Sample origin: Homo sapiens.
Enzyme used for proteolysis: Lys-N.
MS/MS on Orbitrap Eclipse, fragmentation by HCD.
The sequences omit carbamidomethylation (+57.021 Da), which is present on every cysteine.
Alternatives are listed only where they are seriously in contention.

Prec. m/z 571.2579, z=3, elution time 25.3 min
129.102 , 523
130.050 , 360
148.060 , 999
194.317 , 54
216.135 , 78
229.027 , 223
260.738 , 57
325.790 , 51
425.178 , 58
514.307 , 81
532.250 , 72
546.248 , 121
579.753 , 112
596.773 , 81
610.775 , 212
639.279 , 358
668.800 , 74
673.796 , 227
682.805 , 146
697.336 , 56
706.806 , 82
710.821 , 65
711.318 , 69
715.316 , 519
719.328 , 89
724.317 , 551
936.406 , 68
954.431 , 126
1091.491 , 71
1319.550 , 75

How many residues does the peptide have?
Residue count: 15.

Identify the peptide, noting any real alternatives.
KSYSCQVTHEGSTVE (confident)

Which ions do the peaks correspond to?
148.060 (y1) | 724.317 (b13-H2O 2+) | 130.050 (y1-H2O) | 639.279 (b11 2+) | 673.796 (b12-H2O 2+) | 610.775 (b10 2+) | 682.805 (b12 2+) | 954.431 (b8) | 546.248 (b9 2+) | 216.135 (b2) | 1091.491 (b9) | 936.406 (b8-H2O) | 425.178 (int(THEG))

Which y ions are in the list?
y1.

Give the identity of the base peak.
At m/z 148.060: y1, corresponding to the last residue (E), charge 1+.

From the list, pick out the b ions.
b2, b8, b9, b10, b11 and b12.